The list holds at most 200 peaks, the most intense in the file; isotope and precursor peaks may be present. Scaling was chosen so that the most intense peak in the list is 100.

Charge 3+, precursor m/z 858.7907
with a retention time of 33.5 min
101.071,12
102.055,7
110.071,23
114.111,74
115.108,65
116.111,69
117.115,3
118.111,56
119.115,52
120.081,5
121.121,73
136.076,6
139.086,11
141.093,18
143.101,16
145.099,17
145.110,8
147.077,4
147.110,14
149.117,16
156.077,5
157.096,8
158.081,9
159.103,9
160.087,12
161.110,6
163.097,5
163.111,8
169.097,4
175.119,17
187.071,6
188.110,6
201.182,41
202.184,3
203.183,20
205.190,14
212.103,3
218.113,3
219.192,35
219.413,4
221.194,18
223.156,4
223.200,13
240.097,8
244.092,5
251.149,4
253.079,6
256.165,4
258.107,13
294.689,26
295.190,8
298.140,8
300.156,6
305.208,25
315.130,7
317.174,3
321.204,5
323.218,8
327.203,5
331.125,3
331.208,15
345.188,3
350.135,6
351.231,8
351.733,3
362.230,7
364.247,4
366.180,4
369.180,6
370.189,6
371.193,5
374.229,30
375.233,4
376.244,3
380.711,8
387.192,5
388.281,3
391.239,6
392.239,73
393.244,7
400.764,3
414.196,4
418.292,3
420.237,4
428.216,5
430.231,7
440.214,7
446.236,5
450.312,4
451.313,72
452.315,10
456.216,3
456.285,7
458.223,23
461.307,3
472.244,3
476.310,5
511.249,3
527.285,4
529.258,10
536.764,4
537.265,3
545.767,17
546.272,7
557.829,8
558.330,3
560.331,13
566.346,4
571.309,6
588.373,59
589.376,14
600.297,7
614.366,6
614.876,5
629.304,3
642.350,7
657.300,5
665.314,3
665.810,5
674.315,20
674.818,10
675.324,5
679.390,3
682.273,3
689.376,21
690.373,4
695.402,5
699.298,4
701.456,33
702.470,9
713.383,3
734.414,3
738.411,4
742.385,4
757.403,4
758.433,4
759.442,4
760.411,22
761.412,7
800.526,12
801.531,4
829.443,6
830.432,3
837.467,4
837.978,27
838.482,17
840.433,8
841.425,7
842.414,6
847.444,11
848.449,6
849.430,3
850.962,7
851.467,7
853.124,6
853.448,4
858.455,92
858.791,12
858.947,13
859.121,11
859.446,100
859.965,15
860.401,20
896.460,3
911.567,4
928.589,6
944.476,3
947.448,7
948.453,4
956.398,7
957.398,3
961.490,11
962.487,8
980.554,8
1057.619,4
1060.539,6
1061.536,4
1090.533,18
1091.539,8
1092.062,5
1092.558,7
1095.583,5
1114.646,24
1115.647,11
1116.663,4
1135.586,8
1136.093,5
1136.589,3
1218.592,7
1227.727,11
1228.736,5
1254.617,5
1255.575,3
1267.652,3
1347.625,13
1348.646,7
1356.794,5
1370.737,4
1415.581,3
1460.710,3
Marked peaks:
  451.313 y1 +K(+304.21)
  588.373 y2 +H
  294.689 y2^2+
  701.456 y3 +I
  351.231 y3^2+
  800.526 y4 +V
  400.764 y4^2+
  928.589 y5 +Q
  1057.619 y6 +E
  1114.646 y7 +G
  557.829 y7^2+
  1227.727 y8 +L
  614.366 y8^2+
  1356.794 y9 +E
  1092.062 y17^2+
  392.239 b1 +(+304.21)-S
  560.331 b3 +PA
  689.376 b4 +E
  760.411 b5 +A
  847.444 b6 +S
  961.490 b7 +N
  1090.533 b8 +E
  1218.592 b9 +Q
  1347.625 b10 +E
  1460.710 b11 +L
  911.567 y5-NH3
  456.285 y5-NH3^2+
  734.414 y10-NH3^2+
  742.385 b5-H2O
  829.443 b6-H2O
  944.476 b7-NH3
  364.247 a1
  461.307 a2
  853.124 prec-NH3^3+
  858.791 prec^3+
  298.140 internal-PAE
  300.156 internal-ELG
  315.130 internal-GEQ
  331.125 internal-SNE
  371.193 internal-QEL
  414.196 internal-GEQV
  101.071 imm(Q)
  102.055 imm(E)
  110.071 imm(H)
  114.111 reporter ion
  115.108 reporter ion
  116.111 reporter ion
  117.115 reporter ion
  118.111 reporter ion
  119.115 reporter ion
  121.121 reporter ion
  295.190 y2^2+ M+1
  351.733 y3^2+ M+1
  393.244 b1 M+1
  452.315 y1 M+1
  558.330 y7^2+ M+1
  589.376 y2 M+1
  690.373 b4 M+1
  761.412 b5 M+1
  801.531 y4 M+1
  848.449 b6 M+1
  859.121 prec^3+ M+1
  962.487 b7 M+1
  1091.539 b8 M+1
  1092.558 y17^2+ M+1
  1115.647 y7 M+1
  1228.736 y8 M+1
Best candidate: (+304.21)-SPAEASNEQELGEQVIHK(+304.21) [99%]
PTMs: an iTRAQ 8-plex tag on the N-terminus and an iTRAQ 8-plex tag on K18
Formula: C96[13C]14H180N30[15N]2O38
Theoretical neutral mass: 2573.3547 Da
Precursor error: -1.7 ppm
Matched intensity: 47%
Bond coverage: 16 of 17
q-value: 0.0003
Protein: Integrin alpha 8 (C7M84_014185, A0A3R7QHL0)

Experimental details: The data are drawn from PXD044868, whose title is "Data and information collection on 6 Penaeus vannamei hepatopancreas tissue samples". The sample comes from Penaeus vannamei. Sample details: material: hepatopancreas; treatment: white spot syndrome virus infection; time: 12 h post infection. Proteins were proteolysed with trypsin. The mass spectrometer was Q Exactive HF.